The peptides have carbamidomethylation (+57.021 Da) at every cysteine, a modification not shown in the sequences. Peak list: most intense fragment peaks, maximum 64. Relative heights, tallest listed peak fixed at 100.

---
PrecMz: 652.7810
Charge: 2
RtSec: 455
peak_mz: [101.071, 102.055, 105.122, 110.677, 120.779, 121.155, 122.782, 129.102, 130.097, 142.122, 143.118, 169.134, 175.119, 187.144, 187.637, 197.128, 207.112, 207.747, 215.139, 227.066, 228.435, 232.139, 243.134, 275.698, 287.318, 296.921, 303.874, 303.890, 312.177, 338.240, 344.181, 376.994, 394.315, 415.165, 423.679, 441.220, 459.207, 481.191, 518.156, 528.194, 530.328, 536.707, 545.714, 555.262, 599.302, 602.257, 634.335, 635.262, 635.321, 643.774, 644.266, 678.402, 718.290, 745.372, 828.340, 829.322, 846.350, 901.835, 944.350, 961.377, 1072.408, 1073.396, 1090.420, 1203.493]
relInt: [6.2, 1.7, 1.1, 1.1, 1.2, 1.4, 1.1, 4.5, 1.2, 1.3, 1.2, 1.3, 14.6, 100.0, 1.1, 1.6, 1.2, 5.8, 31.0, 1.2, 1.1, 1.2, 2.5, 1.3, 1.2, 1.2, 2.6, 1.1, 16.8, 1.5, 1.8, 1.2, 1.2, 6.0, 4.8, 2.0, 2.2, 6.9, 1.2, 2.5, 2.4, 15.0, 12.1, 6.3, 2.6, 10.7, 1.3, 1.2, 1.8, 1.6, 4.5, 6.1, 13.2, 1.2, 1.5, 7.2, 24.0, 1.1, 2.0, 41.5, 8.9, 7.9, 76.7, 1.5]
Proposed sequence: TLEDQM(diox)NEHR
Reliability: 0.90
Modified residues: dioxidation on M6
Chemical formula: C50H81N17O22S
Calculated mass: 1303.5463 Da
Precursor mass error: +0.9 ppm
Matched intensity: 88%
Bond coverage: 9 of 9
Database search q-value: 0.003
Species: Homo sapiens
Order taken from the database: none
Fragment assignments: 187.144 [a2], 1090.420 [y8], 961.377 [y7], 215.139 [b2], 846.350 [y6], 312.177 [y2], 536.707 [y8-18^2], 175.119 [y1], 718.290 [y5], 545.714 [y8^2], 602.257 [y9^2], 1072.408 [y8-18], 1073.396 [y8-17], 829.322 [y6-17], 481.191 [y7^2], 555.262 [y4], 101.071 [immonium Q], 415.165 [y6-17^2], 423.679 [y6^2], 644.266 [precursor-17^2], 243.134 [int. LE], 459.207 [b4], 441.220 [y3], 944.350 [y7-17], 344.181 [b3], 102.055 [immonium E], 197.128 [b2-18], 643.774 [precursor-18^2], 828.340 [y6-18], 1203.493 [y9]

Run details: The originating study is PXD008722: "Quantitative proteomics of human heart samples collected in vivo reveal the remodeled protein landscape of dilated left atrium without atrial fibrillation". In terms of species, the sample is from Homo sapiens. Sample details: material: right atrium biopsy; clinical group: mitral valve regurgitation; fraction: 8. The sample was digested using trypsin. The spectra come from Q Exactive, and fragmentation was by HCD.